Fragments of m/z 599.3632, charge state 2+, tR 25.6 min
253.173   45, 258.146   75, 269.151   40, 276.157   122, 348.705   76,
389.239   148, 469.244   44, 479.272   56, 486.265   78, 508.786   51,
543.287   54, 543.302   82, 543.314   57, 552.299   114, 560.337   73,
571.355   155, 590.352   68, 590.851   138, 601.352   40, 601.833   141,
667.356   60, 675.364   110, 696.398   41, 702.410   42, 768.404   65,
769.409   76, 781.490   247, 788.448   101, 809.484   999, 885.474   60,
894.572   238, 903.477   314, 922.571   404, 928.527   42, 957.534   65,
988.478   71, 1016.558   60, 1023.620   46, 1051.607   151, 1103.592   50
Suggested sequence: IRESLPLIEK
Confidence: secure, 99%
Calculated mass: 1196.7129 Da
From protein: Alanine--tRNA ligase (alaS, A0A444W134)
Order not shown by the fragments: I1-R2, E3-S4, L5-P6
Peak assignments: {"y2": 276.16, "y3": 389.24, "y8": 928.53, "b4": 486.27, "b6": 696.40, "b6^2+": 348.71, "b7": 809.48, "b8": 922.57, "b9": 1051.61, "y2-H2O": 258.15, "y7-H2O": 781.49, "b4-NH3": 469.24, "a8": 894.57, "a9": 1023.62, "prec-H2O^2+": 590.35, "prec-NH3^2+": 590.85}

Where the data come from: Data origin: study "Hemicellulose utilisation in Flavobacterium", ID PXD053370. The sample originates from Flavobacterium sp. F52. Conditions of this sample: strain: DSM2064 (UW101); material: whole cells; medium: minimal A medium with xyloglucan. The protease here was trypsin. The data come from Orbitrap Fusion.